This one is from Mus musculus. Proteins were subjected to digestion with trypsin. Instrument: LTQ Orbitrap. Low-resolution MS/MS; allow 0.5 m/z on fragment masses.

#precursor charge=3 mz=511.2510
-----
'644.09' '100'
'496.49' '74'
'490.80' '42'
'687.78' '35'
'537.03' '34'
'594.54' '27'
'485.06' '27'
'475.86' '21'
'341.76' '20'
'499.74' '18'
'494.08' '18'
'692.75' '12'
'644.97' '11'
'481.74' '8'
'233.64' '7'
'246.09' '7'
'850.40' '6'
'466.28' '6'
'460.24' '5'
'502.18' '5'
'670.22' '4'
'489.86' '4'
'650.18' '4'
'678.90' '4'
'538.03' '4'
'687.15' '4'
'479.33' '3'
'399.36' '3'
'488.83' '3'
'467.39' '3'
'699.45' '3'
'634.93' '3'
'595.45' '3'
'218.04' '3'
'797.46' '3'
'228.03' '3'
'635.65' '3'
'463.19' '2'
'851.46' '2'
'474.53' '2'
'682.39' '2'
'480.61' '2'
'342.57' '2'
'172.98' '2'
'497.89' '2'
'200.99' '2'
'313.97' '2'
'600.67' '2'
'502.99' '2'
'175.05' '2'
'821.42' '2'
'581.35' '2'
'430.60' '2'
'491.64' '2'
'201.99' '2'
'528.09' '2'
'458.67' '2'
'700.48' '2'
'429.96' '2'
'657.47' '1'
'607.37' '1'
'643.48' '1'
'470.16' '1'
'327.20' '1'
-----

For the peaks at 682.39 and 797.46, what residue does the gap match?
With a residue mass of 115.03, aspartate (D) matches the gap of 115.07.

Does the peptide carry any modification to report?
Yes, it carries carbamidomethylation on the N-terminus.

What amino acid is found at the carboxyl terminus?
R, arginine.

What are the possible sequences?
1. [Carbamidomethyl]-TSVDFKDTDYKR (fairly confident, 85%)

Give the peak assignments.
218.04 (a2), 228.03 (b2-H2O), 246.09 (b2), 341.76 (y5++), 399.36 (y6++), 460.24 (b4), 463.19 (y7++), 466.28 (y3), 537.03 (y8++), 594.54 (y9++), 644.09 (y10++), 682.39 (y5), 687.78 (y11++), 797.46 (y6), 850.40 (b7), 851.46 (b7 M+1)

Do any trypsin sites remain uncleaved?
Cleavage was missed after K6 and K11, for a total of 2.

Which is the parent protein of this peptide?
Cytosolic purine 5'-nucleotidase (Nt5c2, Q3V1L4), residues 510 to 521.